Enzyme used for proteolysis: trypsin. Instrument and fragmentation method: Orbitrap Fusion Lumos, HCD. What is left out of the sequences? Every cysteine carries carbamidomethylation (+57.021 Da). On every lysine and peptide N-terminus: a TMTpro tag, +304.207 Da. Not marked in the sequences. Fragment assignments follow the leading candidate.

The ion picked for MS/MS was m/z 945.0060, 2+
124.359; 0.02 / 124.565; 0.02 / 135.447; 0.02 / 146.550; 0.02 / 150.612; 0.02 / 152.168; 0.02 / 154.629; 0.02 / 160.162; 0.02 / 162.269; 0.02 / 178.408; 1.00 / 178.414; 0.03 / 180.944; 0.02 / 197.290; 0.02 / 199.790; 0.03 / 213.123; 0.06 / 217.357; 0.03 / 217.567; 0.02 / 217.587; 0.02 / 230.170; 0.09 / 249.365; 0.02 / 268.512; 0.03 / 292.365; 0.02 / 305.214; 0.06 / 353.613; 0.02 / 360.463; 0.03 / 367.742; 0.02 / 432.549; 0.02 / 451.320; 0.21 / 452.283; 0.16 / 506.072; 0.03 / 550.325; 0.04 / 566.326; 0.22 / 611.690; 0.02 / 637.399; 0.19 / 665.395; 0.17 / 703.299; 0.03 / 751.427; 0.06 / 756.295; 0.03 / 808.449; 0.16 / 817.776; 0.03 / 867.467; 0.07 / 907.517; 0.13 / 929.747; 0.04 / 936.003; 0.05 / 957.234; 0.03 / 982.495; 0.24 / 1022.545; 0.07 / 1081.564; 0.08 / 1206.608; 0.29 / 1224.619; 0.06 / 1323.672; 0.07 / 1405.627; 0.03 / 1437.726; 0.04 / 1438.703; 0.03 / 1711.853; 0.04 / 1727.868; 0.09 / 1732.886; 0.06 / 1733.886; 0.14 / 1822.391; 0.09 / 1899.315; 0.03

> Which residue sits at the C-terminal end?
K, lysine.

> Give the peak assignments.
- y1, 451.320
- y4, 751.427
- y5, 808.449
- y6, 907.517
- y7, 1022.545
- y8, 1224.619
- y10, 1437.726
- b1, 452.283
- b2, 566.326
- b3, 665.395
- b4, 867.467
- b5, 982.495
- b6, 1081.564
- b9, 1323.672
- b10, 1438.703
- y8-18, 1206.608
- a3, 637.399
- parent-18^2+, 936.003
- intact tag, 305.214

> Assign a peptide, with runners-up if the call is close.
FNVW[+15.9949]DVGGQDK (confidence 0.90)

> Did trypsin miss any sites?
None.